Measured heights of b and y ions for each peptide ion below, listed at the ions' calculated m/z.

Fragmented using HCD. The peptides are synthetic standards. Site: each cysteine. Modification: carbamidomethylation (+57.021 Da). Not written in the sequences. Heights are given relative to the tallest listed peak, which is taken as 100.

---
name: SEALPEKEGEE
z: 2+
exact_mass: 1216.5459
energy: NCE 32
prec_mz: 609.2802
masses: [148.060, 217.082, 288.119, 401.203, 409.182, 465.724, 591.262, 720.305, 817.357, 930.441, 1001.479]
heights: [4, 47, 84, 4, 13, 1, 12, 4, 100, 8, 7]
ann: ["y1", "b2", "b3", "b4", "y7²⁺", "y8²⁺", "y5", "y6", "y7", "y8", "y9"]

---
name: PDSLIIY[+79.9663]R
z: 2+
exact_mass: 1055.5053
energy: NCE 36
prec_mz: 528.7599
masses: [175.119, 213.087, 300.119, 413.203, 418.149, 526.287, 531.233, 644.317, 757.401, 844.433, 959.460]
heights: [33, 64, 65, 13, 24, 3, 75, 100, 29, 94, 74]
ann: ["y1", "b2", "b3", "b4", "y2", "b5", "y3", "y4", "y5", "y6", "y7"]

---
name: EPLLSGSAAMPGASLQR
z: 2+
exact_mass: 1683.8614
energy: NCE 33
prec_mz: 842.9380
masses: [175.119, 227.103, 303.178, 340.187, 416.262, 453.271, 503.294, 540.303, 574.331, 631.352, 684.356, 728.405, 755.393, 826.430, 859.445, 930.483, 1001.520, 1088.552, 1145.573, 1232.605, 1345.689, 1458.773]
heights: [9, 6, 3, 11, 2, 8, 5, 2, 2, 4, 2, 100, 2, 3, 30, 37, 26, 19, 50, 80, 18, 5]
ann: ["y1", "b2", "y2", "b3", "y3", "b4", "y4", "b5", "y5", "y6", "b7", "y7", "b8", "b9", "y8", "y9", "y10", "y11", "y12", "y13", "y14", "y15"]

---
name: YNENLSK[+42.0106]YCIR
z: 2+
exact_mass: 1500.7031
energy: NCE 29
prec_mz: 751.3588
masses: [175.119, 278.114, 288.203, 391.205, 407.156, 448.234, 491.263, 521.199, 611.297, 634.283, 781.403, 868.435, 891.421, 981.519, 1095.562, 1224.604, 1338.647]
heights: [13, 33, 6, 2, 12, 20, 2, 8, 39, 9, 29, 100, 1, 30, 39, 31, 5]
ann: ["y1", "b2", "y2", "y5²⁺", "b3", "y3", "y7²⁺", "b4", "y4", "b5", "y5", "y6", "b7", "y7", "y8", "y9", "y10"]

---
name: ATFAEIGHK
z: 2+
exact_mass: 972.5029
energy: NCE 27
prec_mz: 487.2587
masses: [147.113, 173.092, 284.172, 292.164, 320.160, 327.682, 341.193, 391.198, 401.216, 451.740, 454.277, 520.240, 583.320, 654.357, 801.425, 827.405, 902.473]
heights: [6, 38, 6, 1, 8, 1, 17, 6, 86, 38, 22, 4, 37, 83, 100, 3, 5]
ann: ["y1", "b2", "y2", "y5²⁺", "b3", "y6²⁺", "y3", "b4", "y7²⁺", "y8²⁺", "y4", "b5", "y5", "y6", "y7", "b8", "y8"]

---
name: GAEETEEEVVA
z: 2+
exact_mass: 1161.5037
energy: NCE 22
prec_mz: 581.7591
masses: [129.066, 189.123, 258.108, 387.151, 417.234, 488.199, 546.277, 617.241, 746.284, 875.326, 974.395, 1073.463]
heights: [3, 32, 2, 4, 3, 9, 3, 4, 4, 24, 100, 7]
ann: ["b2", "y2", "b3", "b4", "y4", "b5", "y5", "b6", "b7", "b8", "b9", "b10"]

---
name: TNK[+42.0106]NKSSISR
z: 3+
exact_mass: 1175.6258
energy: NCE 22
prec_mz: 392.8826
masses: [175.119, 216.098, 231.637, 262.151, 275.153, 339.201, 358.190, 375.235, 386.203, 396.222, 462.267, 481.275, 538.296, 549.299]
heights: [5, 18, 2, 17, 3, 2, 9, 19, 13, 17, 34, 100, 86, 28]
ann: ["y1", "b2", "y4²⁺", "y2", "y5²⁺", "y6²⁺", "b6²⁺", "y3", "b3", "y7²⁺", "y4", "y8²⁺", "y9²⁺", "y5"]

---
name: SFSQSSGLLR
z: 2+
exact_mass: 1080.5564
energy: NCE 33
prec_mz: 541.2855
masses: [175.119, 235.108, 288.203, 322.140, 401.287, 450.198, 458.309, 497.769, 545.341, 632.373, 760.431, 847.463]
heights: [10, 41, 6, 7, 2, 2, 13, 2, 28, 100, 31, 99]
ann: ["y1", "b2", "y2", "b3", "y3", "b4", "y4", "y9²⁺", "y5", "y6", "y7", "y8"]

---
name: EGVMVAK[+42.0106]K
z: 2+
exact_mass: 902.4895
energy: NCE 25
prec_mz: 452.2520
masses: [147.113, 187.071, 286.140, 309.686, 317.218, 359.220, 388.255, 417.180, 487.324, 618.364, 717.433, 774.454]
heights: [9, 18, 14, 16, 14, 5, 100, 3, 79, 75, 7, 5]
ann: ["y1", "b2", "b3", "y5²⁺", "y2", "y6²⁺", "y3", "b4", "y4", "y5", "y6", "y7"]

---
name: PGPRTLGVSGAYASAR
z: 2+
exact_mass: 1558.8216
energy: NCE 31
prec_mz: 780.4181
masses: [155.081, 175.119, 246.156, 333.188, 404.225, 408.235, 461.759, 497.277, 509.283, 567.289, 578.809, 614.328, 622.367, 657.844, 695.347, 703.381, 731.892, 778.457, 782.379, 865.489, 881.448, 922.510, 938.469, 993.548, 1051.553, 1152.601, 1156.611, 1227.648, 1385.717]
heights: [10, 100, 12, 8, 11, 29, 11, 46, 13, 5, 28, 20, 10, 12, 41, 30, 31, 18, 49, 8, 11, 8, 67, 40, 36, 61, 19, 15, 24]
ann: ["b2", "y1", "y2", "y3", "y4", "b4", "b10²⁺", "b11²⁺", "b5", "y5", "b12²⁺", "b13²⁺", "b6", "b14²⁺", "y7", "y14²⁺", "y15²⁺", "b8", "y8", "b9", "y9", "b10", "y10", "b11", "y11", "y12", "b12", "b13", "b15"]

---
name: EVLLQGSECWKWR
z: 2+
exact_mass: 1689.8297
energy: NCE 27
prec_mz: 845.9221
masses: [175.119, 229.118, 342.202, 361.198, 455.286, 489.293, 554.753, 583.345, 618.783, 675.325, 731.867, 781.401, 835.403, 964.446, 1051.478, 1108.499, 1236.558, 1349.642]
heights: [12, 47, 63, 15, 14, 8, 6, 11, 16, 38, 64, 7, 10, 7, 15, 100, 64, 32]
ann: ["y1", "b2", "b3", "y2", "b4", "y3", "y8²⁺", "b5", "y9²⁺", "y10²⁺", "y11²⁺", "y12²⁺", "y5", "y6", "y7", "y8", "y9", "y10"]

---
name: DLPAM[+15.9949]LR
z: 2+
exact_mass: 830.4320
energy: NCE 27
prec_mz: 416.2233
masses: [175.119, 229.118, 288.203, 302.168, 435.238, 506.276, 603.328]
heights: [1, 6, 1, 100, 5, 14, 47]
ann: ["y1", "b2", "y2", "y5²⁺", "y3", "y4", "y5"]

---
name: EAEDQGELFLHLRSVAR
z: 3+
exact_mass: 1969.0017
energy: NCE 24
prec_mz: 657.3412
masses: [201.087, 330.130, 419.754, 476.296, 549.830, 606.372, 670.893, 699.404, 763.434, 820.947, 885.468]
heights: [12, 4, 8, 12, 15, 27, 15, 100, 35, 46, 38]
ann: ["b2", "b3", "y7²⁺", "y8²⁺", "y9²⁺", "y10²⁺", "y11²⁺", "y12²⁺", "y13²⁺", "y14²⁺", "y15²⁺"]

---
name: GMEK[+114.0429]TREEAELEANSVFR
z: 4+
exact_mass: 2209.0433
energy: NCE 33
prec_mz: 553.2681
masses: [175.119, 189.069, 322.187, 421.256, 508.288, 538.245, 573.764, 622.331, 632.812, 638.285, 693.368, 694.827, 759.349, 794.867, 822.410, 1146.521, 1275.563]
heights: [37, 23, 97, 55, 99, 13, 28, 100, 6, 89, 69, 43, 29, 10, 20, 19, 26]
ann: ["y1", "b2", "y2", "y3", "y4", "b8²⁺", "b9²⁺", "y5", "y11²⁺", "b10²⁺", "y6", "b11²⁺", "b12²⁺", "b13²⁺", "y7", "b9", "b10"]